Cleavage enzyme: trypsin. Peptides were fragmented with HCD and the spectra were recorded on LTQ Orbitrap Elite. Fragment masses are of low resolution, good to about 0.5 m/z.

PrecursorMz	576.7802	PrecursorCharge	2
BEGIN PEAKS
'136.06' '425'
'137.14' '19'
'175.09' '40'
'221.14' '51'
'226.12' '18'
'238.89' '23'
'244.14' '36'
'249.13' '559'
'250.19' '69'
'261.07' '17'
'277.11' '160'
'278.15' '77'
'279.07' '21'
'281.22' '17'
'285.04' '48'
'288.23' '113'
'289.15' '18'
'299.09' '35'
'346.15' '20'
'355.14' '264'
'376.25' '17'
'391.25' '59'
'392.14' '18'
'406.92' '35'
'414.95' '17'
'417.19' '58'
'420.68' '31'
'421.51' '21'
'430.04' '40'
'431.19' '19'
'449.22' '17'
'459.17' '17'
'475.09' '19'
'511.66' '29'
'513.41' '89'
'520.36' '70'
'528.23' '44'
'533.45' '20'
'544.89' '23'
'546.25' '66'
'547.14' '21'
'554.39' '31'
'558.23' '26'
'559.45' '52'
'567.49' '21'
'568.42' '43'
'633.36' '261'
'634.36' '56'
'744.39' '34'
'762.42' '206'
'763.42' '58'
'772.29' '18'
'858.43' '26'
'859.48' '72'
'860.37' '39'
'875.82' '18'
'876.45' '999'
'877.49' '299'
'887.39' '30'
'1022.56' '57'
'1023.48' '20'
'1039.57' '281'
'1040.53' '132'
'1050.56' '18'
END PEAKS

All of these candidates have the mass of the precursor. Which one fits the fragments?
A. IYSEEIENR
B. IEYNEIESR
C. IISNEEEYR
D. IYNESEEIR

D
Ion types: b and y; matched: 6 for A, 6 for B, 5 for C and 11 for D.

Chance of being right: 99%
Labelled peaks: 136.06 (Imm-Y), 175.09 (y1), 249.13 (a2), 277.11 (b2), 288.23 (y2), 391.25 (b3), 392.14 (b3 13C), 417.19 (y3), 528.23 (y4-H2O), 546.25 (y4), 547.14 (y4 13C), 633.36 (y5), 634.36 (y5 13C), 744.39 (y6-H2O), 762.42 (y6), 763.42 (y6 13C), 858.43 (y7-H2O), 859.48 (y7-NH3), 860.37 (y7-NH3 13C), 876.45 (y7), 877.49 (y7 13C), 1022.56 (y8-NH3), 1023.48 (y8-NH3 13C), 1039.57 (y8), 1040.53 (y8 13C)